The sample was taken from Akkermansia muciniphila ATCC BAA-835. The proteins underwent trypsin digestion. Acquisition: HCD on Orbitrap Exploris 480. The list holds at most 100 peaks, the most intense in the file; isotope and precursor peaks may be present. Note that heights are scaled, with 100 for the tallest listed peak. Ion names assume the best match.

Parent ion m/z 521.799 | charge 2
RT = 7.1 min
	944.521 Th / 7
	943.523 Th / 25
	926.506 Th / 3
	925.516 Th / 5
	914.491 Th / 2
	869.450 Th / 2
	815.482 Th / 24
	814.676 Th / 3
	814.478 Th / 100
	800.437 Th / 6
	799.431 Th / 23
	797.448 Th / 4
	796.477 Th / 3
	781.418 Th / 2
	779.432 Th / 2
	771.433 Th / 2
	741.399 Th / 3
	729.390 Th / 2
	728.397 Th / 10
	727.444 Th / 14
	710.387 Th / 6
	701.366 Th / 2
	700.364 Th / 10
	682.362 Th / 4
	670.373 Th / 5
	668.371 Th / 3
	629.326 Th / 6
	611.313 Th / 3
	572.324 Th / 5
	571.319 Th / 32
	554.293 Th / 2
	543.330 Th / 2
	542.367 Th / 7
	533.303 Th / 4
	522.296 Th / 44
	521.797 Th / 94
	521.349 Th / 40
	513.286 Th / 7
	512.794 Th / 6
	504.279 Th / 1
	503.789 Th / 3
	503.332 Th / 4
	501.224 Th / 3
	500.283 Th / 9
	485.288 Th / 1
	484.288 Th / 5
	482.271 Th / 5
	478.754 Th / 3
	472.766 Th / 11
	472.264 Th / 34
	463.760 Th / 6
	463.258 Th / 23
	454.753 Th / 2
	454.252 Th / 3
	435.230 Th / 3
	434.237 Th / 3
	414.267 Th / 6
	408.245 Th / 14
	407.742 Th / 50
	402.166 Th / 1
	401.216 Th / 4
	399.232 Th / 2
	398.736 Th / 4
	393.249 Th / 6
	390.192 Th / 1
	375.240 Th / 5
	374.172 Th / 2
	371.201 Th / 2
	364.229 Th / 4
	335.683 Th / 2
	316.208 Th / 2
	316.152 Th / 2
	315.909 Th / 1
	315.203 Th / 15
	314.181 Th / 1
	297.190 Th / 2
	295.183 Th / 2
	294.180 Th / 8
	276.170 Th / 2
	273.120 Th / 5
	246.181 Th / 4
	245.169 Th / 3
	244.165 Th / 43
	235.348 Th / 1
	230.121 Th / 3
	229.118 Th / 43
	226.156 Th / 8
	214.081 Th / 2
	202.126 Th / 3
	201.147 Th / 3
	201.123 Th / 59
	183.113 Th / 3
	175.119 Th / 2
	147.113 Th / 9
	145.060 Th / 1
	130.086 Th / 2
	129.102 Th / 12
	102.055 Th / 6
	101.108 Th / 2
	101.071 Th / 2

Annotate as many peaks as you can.
101.071 imm Q; 101.108 imm K; 102.055 imm E; 129.102 y1-H2O; 130.086 y1-NH3; 145.060 internal SG; 147.113 y1; 201.123 a2; 202.126 a2 M+1; 226.156 y2-H2O; 229.118 b2; 230.121 b2 M+1; 244.165 y2; 245.169 y2 M+1; 273.120 internal SGQ; 297.190 y3-H2O; 314.181 internal GQK; 315.203 y3; 316.152 b3; 316.208 y3 M+1; 364.229 y7^2; 398.736 y8-H2O^2; 399.232 y8-NH3^2; 401.216 internal SGQK; 407.742 y8^2; 408.245 y8^2 M+1; 414.267 y4; 463.258 y9-H2O^2; 463.760 y9-H2O^2 M+1; 472.264 y9^2; 472.766 y9^2 M+1; 512.794 prec-H2O^2; 513.286 prec-NH3^2; 521.797 prec^2; 522.296 prec^2 M+1; 542.367 y5; 611.313 b6-H2O; 629.326 b6; 710.387 b7-H2O; 727.444 y7; 728.397 b7; 771.433 a8; 781.418 b8-H2O; 797.448 y8-NH3; 799.431 b8; 800.437 b8 M+1; 814.478 y8; 815.482 y8 M+1; 925.516 y9-H2O; 943.523 y9; 944.521 y9 M+1

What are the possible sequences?
1) VESGQKVAPK, 99%

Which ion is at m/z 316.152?
The peak at m/z 316.152 belongs to b3, i.e. the first 3 residues (VES), charge 1+.